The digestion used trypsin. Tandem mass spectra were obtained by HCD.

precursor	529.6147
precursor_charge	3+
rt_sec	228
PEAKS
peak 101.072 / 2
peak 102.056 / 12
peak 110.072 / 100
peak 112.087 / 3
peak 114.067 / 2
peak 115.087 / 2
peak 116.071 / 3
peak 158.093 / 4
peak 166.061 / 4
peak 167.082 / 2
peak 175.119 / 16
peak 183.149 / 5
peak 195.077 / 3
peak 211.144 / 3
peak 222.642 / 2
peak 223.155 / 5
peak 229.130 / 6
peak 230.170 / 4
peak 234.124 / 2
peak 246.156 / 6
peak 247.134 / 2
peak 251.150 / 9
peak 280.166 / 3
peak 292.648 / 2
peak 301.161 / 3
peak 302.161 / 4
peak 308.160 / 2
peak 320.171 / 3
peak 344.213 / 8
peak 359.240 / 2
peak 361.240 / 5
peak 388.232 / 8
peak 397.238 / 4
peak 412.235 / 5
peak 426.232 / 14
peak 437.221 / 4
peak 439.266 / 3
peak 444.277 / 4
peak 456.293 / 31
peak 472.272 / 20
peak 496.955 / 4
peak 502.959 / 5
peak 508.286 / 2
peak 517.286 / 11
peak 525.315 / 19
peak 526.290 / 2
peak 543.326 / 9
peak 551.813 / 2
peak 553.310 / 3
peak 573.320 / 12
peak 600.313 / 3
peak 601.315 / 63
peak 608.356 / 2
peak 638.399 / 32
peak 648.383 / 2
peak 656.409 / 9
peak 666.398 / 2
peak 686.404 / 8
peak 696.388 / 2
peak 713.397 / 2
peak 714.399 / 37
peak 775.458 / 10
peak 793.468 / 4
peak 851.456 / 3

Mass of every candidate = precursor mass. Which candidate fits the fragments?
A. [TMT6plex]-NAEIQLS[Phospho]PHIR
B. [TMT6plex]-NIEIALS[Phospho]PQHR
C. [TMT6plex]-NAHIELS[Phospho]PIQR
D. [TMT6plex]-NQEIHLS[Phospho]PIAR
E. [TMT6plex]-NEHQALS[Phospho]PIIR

Answer: D

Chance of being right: 99%
Peak assignments: imm(Q) at 101.072, imm(E) at 102.056, imm(H) at 110.072, imm(R-NH3) at 112.087, y1-NH3 at 158.093, y1 at 175.119, PI-CO internal at 183.149, PI internal at 211.144, IH-CO internal at 223.155, y2-NH3 at 229.130, tag ion at 230.170, y2 at 246.156, IH internal at 251.150, b1 at 344.213, y3 at 359.240, y7-H3PO4^2+ at 388.232, b5^2+ at 426.232, y7^2+ at 437.221, y4-NH3 at 439.266, a2 at 444.277, y4 at 456.293, b2 at 472.272, parent-H3PO4^3+ at 496.955, b7-H3PO4^2+ at 517.286, y5-H3PO4 at 525.315, a3 at 573.320, b3 at 601.315, y6-H3PO4 at 638.399, a4 at 686.404, b4-H2O at 696.388, b4 at 714.399, y7-H3PO4 at 775.458, b5 at 851.456